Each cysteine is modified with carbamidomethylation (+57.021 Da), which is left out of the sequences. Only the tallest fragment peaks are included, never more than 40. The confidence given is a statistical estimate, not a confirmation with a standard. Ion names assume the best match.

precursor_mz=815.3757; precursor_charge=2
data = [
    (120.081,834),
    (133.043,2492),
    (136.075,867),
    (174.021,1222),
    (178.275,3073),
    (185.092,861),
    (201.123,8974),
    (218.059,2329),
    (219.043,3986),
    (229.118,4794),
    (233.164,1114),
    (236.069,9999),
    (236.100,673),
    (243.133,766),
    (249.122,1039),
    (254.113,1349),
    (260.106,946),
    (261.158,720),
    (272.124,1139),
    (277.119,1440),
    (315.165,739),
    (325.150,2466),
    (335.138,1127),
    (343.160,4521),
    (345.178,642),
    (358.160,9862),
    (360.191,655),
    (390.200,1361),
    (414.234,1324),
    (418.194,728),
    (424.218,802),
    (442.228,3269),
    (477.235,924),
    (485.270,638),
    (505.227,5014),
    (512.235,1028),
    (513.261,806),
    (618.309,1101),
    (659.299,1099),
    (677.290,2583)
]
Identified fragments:
- 236.069: y2 +CG
- 335.138: y3 +V
- 677.290: y7
- 229.118: b2 +DI
- 358.160: b3 +E
- 505.227: b4 +F
- 618.309: b5 +I
- 218.059: y2-18
- 201.123: a2
- 477.235: a4
- 185.092: int. PS
- 233.164: int. FI-28
- 243.133: int. IE
- 249.122: int. EF-28
- 254.113: int. PSS-18
- 260.106: int. VC
- 261.158: int. FI
- 272.124: int. PSS
- 277.119: int. EF
- 343.160: int. APSS
- 345.178: int. SSAV
- 390.200: int. IEF
- 442.228: int. PSSAV
- 120.081: F immonium
- 133.043: C(cam) immonium
- 136.075: Y immonium
First choice: DIEFIYTAPSSAVCG - 99%
Theoretical neutral mass: 1628.7392 Da
Precursor mass error: -1.5 ppm
Explained intensity: 78%
Residues whose order the peaks leave open: D1-I2, Y6-A8, P9-A12, C14-G15

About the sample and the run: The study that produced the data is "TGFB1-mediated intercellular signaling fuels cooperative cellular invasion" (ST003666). The sample was prepared from Homo sapiens. Sample conditions: material: conditioned medium; strain: follower subpopulation. Protease: trypsin. Spectra were acquired by HCD fragmentation; the instrument was Thermo Orbitrap Fusion Lumos Tribrid.